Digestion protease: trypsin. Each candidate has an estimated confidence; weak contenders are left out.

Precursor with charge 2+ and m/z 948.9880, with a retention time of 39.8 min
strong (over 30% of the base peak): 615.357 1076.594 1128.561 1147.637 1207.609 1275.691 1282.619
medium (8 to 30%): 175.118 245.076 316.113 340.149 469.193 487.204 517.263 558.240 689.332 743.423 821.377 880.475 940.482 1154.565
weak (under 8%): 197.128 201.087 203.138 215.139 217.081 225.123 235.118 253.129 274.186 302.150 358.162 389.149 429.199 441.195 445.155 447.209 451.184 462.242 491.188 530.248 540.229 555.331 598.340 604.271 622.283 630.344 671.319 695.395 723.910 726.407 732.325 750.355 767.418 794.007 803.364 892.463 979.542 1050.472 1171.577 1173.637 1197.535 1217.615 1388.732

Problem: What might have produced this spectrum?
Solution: GGSYSGLQAPVHQPPFVR (99%)

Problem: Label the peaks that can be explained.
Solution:
  175.118 y1
  274.186 y2
  615.357 y5
  743.423 y6
  880.475 y7
  979.542 y8
  1076.594 y9
  1147.637 y10
  1275.691 y11
  622.283 b7
  821.377 b9
  1154.565 b12
  1282.619 b13
  598.340 y5-17
  491.188 b6-18
  604.271 b7-18
  732.325 b8-18
  803.364 b9-18
  940.482 precursor-17^2+
  197.128 PV internal
  462.242 PVHQ internal

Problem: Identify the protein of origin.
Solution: Protein FLX-like 1 (FLXL1, Q93V84), residues 15 to 32; number of other genes with the same peptide: 3.

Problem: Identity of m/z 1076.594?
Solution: m/z 1076.594 is y9: the last 9 residues (PVHQPPFVR), charge 1+.

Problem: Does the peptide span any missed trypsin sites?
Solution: Zero.

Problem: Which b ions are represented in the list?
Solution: b7, b9, b12 and b13.